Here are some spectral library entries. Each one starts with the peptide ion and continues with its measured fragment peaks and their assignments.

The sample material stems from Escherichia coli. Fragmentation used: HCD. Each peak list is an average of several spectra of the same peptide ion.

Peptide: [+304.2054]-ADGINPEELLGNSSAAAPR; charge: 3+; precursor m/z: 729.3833
102.056:11.0 "immonium E"
110.072:9.2
136.076:6.9
139.087:4.8
143.101:6.7
145.100:6.8
147.109:5.9
158.082:4.7
160.088:5.3
161.111:5.2
162.095:4.5
163.098:8.7
163.111:6.0
166.102:19.4
175.120:14.8 "y1"
183.150:6.3
199.108:22.3 "internal PE-28"
201.184:13.2
203.184:3.9
205.191:4.6
212.104:5.9 "internal NP"
219.194:12.7
223.201:4.6
227.103:45.9 "internal PE"
255.087:6.2
255.146:18.3 "y2-17"
259.094:15.8 "internal EE"
272.173:22.7 "y2"
305.210:8.9 "tag ion"
323.220:4.2
326.183:5.1 "y3-17"
331.194:3.9
338.136:6.4 "internal PEE-18"
343.210:11.0 "y3"
356.146:48.3 "internal PEE"
376.248:15.5 "b1"
388.218:5.9
414.247:9.0 "y4"
436.742:6.0
451.317:11.4
469.231:4.9 "internal PEEL"
470.188:4.6 "internal NPEE"
485.285:8.1 "y5"
491.276:22.9 "b2"
492.750:7.7
501.264:6.5
548.297:22.6 "b3"
557.274:5.3
565.785:4.7
572.318:12.8 "y6"
633.387:8.4 "a4"
659.349:11.2 "y7"
661.381:30.9 "b4"
773.392:17.7 "y8"
775.425:100.0 "b5"
813.389:12.1 "y9-17"
830.414:83.1 "y9"
926.471:5.1 "y10-17"
943.499:24.1 "y10"
1001.518:8.9 "b7"
1056.580:8.2 "y11"
1130.564:26.0 "b8"
1185.625:7.5 "y12"
1243.645:7.2 "b9"
P(correct): 99%